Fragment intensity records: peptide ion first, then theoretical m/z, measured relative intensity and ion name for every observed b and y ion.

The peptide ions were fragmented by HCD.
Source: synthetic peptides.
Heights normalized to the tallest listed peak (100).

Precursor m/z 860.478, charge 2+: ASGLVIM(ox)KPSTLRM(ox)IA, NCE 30
	216.098;8 [b3]
	329.182;51 [b4]
	428.250;57 [b5]
	506.276;6 [y4]
	516.797;2 [y9^2+]
	541.334;20 [b6]
	590.315;8 [y10^2+]
	619.360;4 [y5]
	646.857;14 [y11^2+]
	685.895;4 [b13^2+]
	688.370;10 [b7]
	696.391;12 [y12^2+]
	720.407;2 [y6]
	752.933;2 [y13^2+]
	759.413;4 [b14^2+]
	781.444;8 [y14^2+]
	807.439;6 [y7]
	815.955;8 [b15^2+]
	816.465;12 [b8]
	824.960;8 [y15^2+]
	904.492;100 [y8]
	1032.587;25 [y9]
	1179.622;20 [y10]
	1292.707;18 [y11]
	1391.775;6 [y12]

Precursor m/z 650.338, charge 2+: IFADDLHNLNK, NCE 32
	147.113;14 [y1]
	261.156;77 [y2]
	332.197;6 [b3]
	369.716;3 [y6^2+]
	374.240;7 [y3]
	427.230;6 [y7^2+]
	447.224;3 [b4]
	484.743;12 [y8^2+]
	488.283;29 [y4]
	520.264;32 [b9^2+]
	562.251;5 [b5]
	593.796;55 [y10^2+]
	625.342;33 [y5]
	738.426;22 [y6]
	812.394;5 [b7]
	853.453;20 [y7]
	926.437;14 [b8]
	968.480;34 [y8]
	1039.517;100 [y9]
	1153.564;3 [b10]
	1186.585;25 [y10]

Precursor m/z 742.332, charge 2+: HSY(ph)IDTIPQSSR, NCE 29
	175.119;15 [y1]
	225.098;27 [b2]
	262.151;2 [y2]
	349.183;3 [y3]
	468.128;10 [b3]
	477.242;3 [y4]
	574.294;100 [y5]
	581.212;9 [b4]
	687.378;8 [y6]
	696.239;16 [b5]
	788.426;22 [y7]
	903.453;17 [y8]
	910.371;23 [b7]
	1016.537;13 [y9]
	1259.567;27 [y10]
	1346.599;26 [y11]